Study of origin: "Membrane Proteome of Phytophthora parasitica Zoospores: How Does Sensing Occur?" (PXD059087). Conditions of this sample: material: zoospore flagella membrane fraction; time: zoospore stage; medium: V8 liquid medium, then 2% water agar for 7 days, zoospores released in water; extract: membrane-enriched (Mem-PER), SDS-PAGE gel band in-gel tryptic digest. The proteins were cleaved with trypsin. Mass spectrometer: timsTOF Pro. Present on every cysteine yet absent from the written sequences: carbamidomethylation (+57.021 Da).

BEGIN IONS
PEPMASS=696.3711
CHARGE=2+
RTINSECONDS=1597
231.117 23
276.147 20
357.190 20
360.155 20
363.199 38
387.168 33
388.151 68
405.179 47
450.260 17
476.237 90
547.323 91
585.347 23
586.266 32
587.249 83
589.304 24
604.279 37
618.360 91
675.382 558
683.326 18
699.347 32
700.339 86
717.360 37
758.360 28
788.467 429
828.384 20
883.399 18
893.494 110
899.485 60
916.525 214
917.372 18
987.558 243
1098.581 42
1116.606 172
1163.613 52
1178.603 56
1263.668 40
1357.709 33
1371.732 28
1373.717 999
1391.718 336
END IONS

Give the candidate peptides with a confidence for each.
{"QFEAQLGAAITSR": "99%"}

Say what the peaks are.
| m/z | ion |
|---|---|
| 363.199 | y3 |
| 387.168 | b3-H2O |
| 388.151 | b3-NH3 |
| 405.179 | b3 |
| 547.323 | y5 |
| 586.266 | b5-H2O |
| 587.249 | b5-NH3 |
| 604.279 | b5 |
| 618.360 | y6 |
| 675.382 | y7 |
| 699.347 | b6-H2O |
| 700.339 | b6-NH3 |
| 717.360 | b6 |
| 788.467 | y8 |
| 916.525 | y9 |
| 987.558 | y10 |
| 1116.606 | y11 |
| 1263.668 | y12 |

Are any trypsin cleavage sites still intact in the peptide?
Missed sites: 0.